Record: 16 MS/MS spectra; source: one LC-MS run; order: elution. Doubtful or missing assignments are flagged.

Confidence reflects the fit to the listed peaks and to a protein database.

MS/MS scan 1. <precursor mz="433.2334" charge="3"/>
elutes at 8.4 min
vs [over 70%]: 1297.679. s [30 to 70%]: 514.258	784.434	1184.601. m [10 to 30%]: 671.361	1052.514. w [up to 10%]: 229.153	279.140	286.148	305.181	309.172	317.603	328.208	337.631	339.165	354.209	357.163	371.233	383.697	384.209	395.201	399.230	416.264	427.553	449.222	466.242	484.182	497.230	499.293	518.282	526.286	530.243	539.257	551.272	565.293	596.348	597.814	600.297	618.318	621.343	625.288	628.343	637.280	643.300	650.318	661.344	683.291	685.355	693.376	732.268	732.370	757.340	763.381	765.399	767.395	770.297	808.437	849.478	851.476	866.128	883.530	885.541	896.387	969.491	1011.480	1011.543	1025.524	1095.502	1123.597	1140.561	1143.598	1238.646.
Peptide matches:
1) REIDERNRPL (good)
Neutral mass: 1296.678 Da | Order not shown by the fragments: R1-E2, N7-R8, P9-L10
Peak labels: 229.153 y2 +PL, 499.293 y4 +NR, 784.434 y6 +ER, 286.148 b2 +RE, 399.230 b3 +I, 514.258 b4 +D, 643.300 b5 +E, 384.209 y6-NH3(2+), 497.230 b4-NH3, 625.288 b5-H2O, 1052.514 b8-NH3, 371.233 a3, 427.553 prec-NH3(3+), 1297.679 prec

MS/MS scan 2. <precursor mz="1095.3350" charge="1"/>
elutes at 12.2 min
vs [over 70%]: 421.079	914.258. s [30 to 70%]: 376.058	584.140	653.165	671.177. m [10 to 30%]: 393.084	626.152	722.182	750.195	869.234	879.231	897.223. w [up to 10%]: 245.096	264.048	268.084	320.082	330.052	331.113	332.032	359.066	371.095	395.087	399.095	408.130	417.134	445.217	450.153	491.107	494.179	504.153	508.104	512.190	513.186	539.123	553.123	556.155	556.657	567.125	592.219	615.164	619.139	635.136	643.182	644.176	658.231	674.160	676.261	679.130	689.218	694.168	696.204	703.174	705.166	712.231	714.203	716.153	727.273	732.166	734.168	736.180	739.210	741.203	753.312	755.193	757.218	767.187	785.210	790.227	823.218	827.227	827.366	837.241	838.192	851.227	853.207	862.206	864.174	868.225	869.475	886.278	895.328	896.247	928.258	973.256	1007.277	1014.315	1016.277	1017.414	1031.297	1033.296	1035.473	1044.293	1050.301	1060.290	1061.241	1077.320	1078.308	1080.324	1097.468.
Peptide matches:
1) SECCCASTEY (fair)
Neutral mass: 1094.328 Da
Peak labels: 320.082 b3 +SEC, 785.210 b8, 914.258 b9 +E, 508.104 b5-H2O, 767.187 b8-H2O, 896.247 b9-H2O, 886.278 a9, 1077.320 prec-H2O, 1078.308 prec-NH3

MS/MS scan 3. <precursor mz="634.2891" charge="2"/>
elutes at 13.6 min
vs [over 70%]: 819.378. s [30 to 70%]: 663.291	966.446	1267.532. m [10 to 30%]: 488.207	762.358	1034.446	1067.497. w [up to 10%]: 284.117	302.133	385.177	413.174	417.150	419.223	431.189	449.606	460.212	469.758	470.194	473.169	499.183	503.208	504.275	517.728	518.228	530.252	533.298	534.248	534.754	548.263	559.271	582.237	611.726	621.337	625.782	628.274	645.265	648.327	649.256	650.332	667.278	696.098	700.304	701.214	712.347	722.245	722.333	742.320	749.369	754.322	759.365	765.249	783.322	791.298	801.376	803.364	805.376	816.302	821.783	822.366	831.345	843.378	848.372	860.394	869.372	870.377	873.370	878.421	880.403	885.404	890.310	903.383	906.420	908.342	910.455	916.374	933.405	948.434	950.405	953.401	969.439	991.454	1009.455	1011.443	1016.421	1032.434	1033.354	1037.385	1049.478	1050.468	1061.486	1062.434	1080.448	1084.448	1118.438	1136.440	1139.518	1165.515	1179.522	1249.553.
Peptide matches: none found
Neutral mass: 1266.564 Da

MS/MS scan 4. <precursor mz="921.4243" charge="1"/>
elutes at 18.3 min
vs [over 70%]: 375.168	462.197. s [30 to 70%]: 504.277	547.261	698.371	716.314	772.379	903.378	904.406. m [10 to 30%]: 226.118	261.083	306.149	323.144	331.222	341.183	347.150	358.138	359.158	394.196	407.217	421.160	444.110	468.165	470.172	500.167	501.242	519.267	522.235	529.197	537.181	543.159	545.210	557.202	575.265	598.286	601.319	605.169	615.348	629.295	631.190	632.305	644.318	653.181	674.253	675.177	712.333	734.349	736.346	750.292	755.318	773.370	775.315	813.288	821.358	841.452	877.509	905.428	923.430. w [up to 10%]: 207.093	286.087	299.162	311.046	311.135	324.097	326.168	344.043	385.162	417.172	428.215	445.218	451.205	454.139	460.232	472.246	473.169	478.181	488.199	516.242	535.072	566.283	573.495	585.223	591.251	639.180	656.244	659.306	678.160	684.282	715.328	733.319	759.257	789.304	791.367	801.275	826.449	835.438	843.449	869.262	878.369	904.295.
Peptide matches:
1) TSTGISPQM (good)
Neutral mass: 920.417 Da | Order not shown by the fragments: T1-S2
Peak labels: 375.168 y3 +PQM, 462.197 y4 +S, 575.265 y5 +I, 632.305 y6 +G, 733.319 y7 +T, 347.150 b4, 460.232 b5 +I, 547.261 b6 +S, 644.318 b7 +P, 772.379 b8 +Q, 715.328 y7-H2O, 716.314 y7-NH3, 519.267 a6, 904.406 prec-NH3, 773.370 b8 M+1

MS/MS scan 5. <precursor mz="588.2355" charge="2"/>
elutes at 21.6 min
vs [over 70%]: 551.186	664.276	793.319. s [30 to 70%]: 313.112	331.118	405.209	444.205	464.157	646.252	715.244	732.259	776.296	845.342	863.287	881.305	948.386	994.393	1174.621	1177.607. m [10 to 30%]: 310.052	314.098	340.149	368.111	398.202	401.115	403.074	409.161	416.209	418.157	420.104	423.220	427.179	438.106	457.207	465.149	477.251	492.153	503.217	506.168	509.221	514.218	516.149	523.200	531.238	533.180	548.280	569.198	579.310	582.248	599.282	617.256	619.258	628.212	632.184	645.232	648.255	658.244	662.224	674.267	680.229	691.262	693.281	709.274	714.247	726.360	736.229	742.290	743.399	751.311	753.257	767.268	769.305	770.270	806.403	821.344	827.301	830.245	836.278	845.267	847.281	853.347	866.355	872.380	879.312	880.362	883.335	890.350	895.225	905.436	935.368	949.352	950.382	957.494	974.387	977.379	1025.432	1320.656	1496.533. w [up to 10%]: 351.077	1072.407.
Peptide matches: no reliable match
Neutral mass: 1174.456 Da

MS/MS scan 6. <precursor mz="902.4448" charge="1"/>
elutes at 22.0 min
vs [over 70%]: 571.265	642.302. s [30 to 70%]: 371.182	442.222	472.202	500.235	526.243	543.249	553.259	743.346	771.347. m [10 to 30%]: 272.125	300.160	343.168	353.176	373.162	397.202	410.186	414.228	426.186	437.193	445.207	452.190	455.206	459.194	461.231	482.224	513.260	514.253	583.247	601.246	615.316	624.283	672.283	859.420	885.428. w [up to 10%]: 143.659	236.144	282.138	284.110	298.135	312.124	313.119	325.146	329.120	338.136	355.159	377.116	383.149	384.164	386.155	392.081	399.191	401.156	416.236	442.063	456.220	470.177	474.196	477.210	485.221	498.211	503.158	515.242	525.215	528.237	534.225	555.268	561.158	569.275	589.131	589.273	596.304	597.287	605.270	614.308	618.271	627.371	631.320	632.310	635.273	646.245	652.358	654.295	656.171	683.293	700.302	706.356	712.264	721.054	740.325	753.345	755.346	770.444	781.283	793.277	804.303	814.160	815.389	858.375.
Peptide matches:
1) GLEAEAAEL (fair)
2) AEAVAEAEL (speculative)
More than one peptide fits the precursor and some of the fragments.
Neutral mass: 901.438 Da
Peak labels, assuming the first: 300.160 b3 +GLE, 371.182 b4 +A, 500.235 b5 +E, 571.265 b6 +A, 642.302 b7 +A, 771.347 b8 +E, 514.253 y5-H2O, 353.176 b4-H2O, 482.224 b5-H2O, 553.259 b6-H2O, 624.283 b7-H2O, 753.345 b8-H2O, 614.308 a7, 743.346 a8, 885.428 prec-NH3, 272.125 AEA internal

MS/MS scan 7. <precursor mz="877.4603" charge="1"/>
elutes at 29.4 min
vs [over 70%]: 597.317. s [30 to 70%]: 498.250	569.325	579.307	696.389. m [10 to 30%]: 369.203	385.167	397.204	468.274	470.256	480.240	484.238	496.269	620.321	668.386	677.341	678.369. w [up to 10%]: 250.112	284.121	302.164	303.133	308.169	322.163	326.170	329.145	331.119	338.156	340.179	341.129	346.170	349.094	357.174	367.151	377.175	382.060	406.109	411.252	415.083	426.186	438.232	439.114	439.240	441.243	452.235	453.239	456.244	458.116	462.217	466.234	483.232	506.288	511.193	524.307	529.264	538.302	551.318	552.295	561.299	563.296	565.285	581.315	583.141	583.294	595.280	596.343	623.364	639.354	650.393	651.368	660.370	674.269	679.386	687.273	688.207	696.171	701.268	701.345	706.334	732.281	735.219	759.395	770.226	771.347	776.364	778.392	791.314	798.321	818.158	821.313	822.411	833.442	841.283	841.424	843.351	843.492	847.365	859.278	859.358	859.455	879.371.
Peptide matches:
1) VTGPEIVY (good)
Neutral mass: 876.453 Da | Order not shown by the fragments: P4-E5
Peak labels: 620.321 y5, 677.341 y6 +G, 778.392 y7 +T, 484.238 b5, 597.317 b6 +I, 696.389 b7 +V, 466.234 b5-H2O, 579.307 b6-H2O, 678.369 b7-H2O, 456.244 a5, 569.325 a6, 668.386 a7, 859.455 prec-H2O, 284.121 GPE internal, 340.179 PEI internal, 385.167 TGPE internal, 397.204 GPEI internal

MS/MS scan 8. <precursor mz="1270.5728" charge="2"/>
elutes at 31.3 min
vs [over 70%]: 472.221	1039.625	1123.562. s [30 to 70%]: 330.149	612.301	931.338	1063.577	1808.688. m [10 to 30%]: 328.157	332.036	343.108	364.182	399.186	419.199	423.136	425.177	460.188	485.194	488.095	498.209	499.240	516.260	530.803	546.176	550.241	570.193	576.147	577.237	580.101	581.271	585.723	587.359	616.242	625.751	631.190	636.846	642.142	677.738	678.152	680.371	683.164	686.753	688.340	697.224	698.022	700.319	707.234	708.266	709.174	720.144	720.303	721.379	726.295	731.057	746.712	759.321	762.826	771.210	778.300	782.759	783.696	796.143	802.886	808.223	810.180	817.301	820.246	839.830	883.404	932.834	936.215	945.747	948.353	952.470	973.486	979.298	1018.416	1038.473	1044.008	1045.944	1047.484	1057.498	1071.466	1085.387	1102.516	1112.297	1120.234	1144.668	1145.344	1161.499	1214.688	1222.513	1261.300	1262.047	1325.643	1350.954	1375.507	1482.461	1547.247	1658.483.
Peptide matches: not identified
Neutral mass: 2539.131 Da

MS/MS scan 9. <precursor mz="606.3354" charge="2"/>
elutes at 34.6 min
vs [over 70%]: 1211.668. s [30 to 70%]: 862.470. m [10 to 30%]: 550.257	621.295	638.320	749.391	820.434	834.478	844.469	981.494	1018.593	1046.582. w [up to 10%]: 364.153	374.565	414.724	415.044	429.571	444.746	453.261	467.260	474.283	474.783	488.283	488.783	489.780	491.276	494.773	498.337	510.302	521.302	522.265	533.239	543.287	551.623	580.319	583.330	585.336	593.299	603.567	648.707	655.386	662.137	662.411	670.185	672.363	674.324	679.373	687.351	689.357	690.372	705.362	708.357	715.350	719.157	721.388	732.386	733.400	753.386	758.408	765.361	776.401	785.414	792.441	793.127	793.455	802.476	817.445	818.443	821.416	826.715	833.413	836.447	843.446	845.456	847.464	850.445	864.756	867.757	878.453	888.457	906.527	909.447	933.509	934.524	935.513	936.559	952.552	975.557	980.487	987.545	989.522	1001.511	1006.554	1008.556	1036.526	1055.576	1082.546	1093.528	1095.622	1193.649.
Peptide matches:
1) RTYEAKLLAF (good)
Neutral mass: 1210.656 Da | Order not shown by the fragments: T2-E4
Peak labels: 662.411 y6, 1055.576 y9 +TYE, 550.257 b4, 621.295 b5 +A, 749.391 b6 +K, 862.470 b7 +L, 975.557 b8 +L, 488.283 b8(2+), 1046.582 b9 +A, 533.239 b4-NH3, 844.469 b7-H2O, 845.456 b7-NH3, 522.265 a4, 593.299 a5, 721.388 a6, 834.478 a7, 1018.593 a9, 1211.668 prec, 364.153 YEA internal

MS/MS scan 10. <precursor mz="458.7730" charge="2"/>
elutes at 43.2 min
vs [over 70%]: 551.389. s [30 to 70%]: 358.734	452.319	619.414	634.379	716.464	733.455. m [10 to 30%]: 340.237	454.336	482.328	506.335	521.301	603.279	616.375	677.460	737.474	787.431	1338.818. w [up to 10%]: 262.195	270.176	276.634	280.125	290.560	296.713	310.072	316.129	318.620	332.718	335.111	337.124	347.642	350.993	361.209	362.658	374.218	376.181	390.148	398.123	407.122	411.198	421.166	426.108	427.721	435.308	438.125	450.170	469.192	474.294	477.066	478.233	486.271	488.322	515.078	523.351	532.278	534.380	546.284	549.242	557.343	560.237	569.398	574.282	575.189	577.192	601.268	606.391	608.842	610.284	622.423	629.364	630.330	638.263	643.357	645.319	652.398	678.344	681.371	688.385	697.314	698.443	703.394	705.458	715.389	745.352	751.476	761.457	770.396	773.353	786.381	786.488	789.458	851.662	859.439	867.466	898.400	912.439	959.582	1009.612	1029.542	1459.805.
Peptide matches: unidentified
Neutral mass: 915.531 Da

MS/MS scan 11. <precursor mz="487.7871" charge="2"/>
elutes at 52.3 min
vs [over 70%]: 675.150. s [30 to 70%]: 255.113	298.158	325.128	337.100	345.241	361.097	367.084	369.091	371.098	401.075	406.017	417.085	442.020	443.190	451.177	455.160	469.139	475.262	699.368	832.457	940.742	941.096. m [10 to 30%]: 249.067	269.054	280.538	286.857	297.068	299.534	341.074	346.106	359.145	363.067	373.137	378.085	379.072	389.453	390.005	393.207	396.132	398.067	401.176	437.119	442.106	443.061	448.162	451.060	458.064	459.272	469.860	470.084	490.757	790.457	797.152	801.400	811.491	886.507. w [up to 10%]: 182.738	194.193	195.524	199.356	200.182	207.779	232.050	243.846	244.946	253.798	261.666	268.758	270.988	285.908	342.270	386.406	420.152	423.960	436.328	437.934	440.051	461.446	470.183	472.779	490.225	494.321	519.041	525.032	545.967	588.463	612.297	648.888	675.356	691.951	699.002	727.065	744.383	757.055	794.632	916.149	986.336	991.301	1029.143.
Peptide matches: not identified
Neutral mass: 973.560 Da

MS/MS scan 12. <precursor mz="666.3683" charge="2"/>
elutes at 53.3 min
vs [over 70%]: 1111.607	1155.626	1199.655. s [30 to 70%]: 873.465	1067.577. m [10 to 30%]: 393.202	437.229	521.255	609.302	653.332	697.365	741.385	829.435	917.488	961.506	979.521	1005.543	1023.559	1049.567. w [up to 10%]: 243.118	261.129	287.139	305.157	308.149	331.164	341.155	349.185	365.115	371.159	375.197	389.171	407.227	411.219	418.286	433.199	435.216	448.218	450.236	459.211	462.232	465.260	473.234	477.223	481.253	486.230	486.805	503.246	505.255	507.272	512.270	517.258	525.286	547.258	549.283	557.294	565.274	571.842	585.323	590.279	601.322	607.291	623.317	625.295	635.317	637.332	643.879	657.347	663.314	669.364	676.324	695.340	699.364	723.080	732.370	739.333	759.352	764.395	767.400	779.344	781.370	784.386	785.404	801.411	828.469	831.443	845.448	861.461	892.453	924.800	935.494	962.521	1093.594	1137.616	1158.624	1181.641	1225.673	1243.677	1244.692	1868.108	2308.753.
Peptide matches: no reliable match
Neutral mass: 1330.722 Da

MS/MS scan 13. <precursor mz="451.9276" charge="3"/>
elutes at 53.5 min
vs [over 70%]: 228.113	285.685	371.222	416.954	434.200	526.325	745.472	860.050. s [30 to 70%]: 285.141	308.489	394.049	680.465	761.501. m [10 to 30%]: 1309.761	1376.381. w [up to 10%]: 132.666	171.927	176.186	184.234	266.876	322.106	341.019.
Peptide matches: none found
Neutral mass: 1352.761 Da

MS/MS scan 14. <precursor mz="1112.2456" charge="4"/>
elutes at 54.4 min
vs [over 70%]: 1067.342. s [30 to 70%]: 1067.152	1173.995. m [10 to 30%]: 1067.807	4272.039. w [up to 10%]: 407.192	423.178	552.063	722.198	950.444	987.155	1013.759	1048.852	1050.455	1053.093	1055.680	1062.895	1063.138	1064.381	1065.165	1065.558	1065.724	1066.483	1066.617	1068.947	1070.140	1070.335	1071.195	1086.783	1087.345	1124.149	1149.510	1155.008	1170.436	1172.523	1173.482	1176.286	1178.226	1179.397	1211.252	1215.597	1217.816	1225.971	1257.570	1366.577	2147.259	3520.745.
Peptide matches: none found
Neutral mass: 4444.953 Da

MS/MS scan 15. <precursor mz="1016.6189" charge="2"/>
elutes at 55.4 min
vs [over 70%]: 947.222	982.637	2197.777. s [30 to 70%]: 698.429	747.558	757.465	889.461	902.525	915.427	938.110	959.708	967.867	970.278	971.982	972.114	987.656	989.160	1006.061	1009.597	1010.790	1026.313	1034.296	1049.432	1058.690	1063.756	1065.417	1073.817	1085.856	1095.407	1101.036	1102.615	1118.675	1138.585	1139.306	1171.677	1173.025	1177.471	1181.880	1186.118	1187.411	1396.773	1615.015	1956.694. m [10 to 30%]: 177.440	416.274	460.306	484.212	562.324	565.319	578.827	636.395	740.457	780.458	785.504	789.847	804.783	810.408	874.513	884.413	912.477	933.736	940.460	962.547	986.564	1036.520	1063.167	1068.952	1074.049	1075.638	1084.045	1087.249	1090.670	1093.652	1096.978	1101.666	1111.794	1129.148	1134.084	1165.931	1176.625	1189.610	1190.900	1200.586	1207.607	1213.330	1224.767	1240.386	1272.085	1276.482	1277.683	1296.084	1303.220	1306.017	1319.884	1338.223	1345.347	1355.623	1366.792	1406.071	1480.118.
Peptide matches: unassigned
Neutral mass: 2031.223 Da

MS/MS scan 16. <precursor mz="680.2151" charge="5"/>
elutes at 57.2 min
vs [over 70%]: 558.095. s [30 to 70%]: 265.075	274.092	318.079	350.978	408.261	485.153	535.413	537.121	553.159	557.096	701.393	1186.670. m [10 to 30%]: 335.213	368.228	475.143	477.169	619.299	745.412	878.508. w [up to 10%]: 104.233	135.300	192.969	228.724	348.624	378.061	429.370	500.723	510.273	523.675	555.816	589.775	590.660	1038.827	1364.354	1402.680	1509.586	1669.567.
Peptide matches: no confident match
Neutral mass: 3396.039 Da

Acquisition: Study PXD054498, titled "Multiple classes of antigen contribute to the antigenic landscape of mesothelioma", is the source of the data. The sample analysed here came from Homo sapiens. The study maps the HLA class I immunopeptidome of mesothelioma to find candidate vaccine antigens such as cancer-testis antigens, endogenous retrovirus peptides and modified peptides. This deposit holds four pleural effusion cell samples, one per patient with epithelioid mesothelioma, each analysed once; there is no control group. No protease was used to prepare these peptides. Note that the instrument was Bruker Daltonics timsTOF series.